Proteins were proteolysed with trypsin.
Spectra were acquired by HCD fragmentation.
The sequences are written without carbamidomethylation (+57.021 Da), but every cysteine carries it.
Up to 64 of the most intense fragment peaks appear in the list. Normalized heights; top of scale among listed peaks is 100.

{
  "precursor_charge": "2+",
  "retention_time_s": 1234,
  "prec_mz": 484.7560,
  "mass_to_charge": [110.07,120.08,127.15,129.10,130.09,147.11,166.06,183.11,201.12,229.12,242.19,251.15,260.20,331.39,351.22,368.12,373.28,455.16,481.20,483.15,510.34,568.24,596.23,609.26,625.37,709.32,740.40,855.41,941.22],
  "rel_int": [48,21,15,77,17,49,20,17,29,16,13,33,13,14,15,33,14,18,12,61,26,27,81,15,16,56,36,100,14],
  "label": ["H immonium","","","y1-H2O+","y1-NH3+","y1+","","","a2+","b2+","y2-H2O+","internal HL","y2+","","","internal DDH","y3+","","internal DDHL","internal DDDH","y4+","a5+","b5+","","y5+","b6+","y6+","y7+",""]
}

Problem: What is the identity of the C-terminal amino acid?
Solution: Lysine (K).

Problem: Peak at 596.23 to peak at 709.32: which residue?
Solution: The difference is 113.09, which corresponds to leucine or isoleucine (L/I), residue mass 113.08.

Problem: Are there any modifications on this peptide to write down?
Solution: No.

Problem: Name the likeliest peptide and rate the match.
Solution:
- IDDDHLIK	99%